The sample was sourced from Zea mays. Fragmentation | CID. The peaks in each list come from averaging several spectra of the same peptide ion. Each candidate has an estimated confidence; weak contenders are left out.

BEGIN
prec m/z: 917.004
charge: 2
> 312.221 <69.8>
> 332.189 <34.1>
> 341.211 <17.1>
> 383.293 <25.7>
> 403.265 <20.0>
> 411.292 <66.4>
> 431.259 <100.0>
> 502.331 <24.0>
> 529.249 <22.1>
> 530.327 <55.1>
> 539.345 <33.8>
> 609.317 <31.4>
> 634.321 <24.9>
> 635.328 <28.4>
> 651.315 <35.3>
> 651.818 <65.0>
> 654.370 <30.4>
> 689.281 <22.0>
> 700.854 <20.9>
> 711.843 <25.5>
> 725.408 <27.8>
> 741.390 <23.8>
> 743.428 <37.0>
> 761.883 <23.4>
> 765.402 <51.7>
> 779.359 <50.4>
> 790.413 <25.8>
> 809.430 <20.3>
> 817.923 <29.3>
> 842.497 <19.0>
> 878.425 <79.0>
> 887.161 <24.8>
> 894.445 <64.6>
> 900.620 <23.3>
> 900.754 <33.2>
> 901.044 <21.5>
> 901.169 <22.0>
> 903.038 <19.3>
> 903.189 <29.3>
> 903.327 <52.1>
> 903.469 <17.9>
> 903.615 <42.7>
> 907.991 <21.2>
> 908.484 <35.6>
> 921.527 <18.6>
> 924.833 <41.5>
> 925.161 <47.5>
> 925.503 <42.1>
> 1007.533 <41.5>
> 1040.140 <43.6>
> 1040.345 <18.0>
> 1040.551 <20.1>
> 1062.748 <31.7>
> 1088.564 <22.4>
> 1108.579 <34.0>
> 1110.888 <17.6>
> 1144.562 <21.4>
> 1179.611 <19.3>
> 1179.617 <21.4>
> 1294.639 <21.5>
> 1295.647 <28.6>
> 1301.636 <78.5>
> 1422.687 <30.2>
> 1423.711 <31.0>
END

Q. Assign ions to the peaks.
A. b3 at 312.221, b4 at 411.292, y8 at 894.445, y7 at 765.402, y9 at 1007.533, precursor-17^2+ at 908.484, y10 at 1108.579, b5 at 539.345, y5 at 609.317, y13 isotope at 1423.711, b6 at 654.370, y13 at 1422.687, y15^2+ at 817.923, y12 isotope at 1295.647, b7 at 725.408, a4 at 383.293, y13^2+ at 711.843, y12 at 1294.639, y11 at 1179.617, precursor-18^2+ at 907.991, b8-17 at 809.430, b9-18 at 921.527, int. LVQ at 341.211

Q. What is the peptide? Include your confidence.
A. VVLVQDATLEGVYDALK
Reliability: 0.99

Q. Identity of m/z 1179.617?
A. The signal at m/z 1179.617 corresponds to y11, namely the last 11 residues (ATLEGVYDALK), charge 1+.